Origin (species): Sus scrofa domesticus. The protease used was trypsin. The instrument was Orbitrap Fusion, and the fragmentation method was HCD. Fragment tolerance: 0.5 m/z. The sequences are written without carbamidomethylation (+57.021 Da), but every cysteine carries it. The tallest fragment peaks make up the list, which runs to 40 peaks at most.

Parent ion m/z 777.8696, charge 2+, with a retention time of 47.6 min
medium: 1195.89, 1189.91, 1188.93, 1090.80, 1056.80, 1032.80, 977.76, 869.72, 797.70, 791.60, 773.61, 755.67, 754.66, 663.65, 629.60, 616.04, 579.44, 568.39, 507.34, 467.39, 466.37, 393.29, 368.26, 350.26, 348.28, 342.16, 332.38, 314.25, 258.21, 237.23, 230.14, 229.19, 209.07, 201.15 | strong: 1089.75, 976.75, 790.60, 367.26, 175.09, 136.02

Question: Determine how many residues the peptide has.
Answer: The peptide has 12 residues.

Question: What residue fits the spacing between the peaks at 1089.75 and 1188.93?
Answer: The gap amounts to 99.18; the matching residue is valine (V) at residue mass 99.07.

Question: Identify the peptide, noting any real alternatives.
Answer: TQHVLWPWGCDR
P(correct): 99%

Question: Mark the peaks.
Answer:
175.09	y1
350.26	b3-NH3
367.26	b3
368.26	b3 iso1
466.37	b4
467.39	b4 iso1
507.34	y4
579.44	b5
663.65	y10++
790.60	y6
791.60	y6 iso1
976.75	y7
977.76	y7 iso1
1089.75	y8
1090.80	y8 iso1
1188.93	y9
1189.91	y9 iso1

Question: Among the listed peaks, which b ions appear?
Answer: b3, b4 and b5.

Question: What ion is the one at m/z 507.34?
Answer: Peak at m/z 507.34, assigned y4: the last 4 residues (GCDR), charge 1+.

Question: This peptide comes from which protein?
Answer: Epididymis-specific alpha-mannosidase (MAN2B2, Q28949), residues 270 to 281 (not unique: other genes encoding it, 1).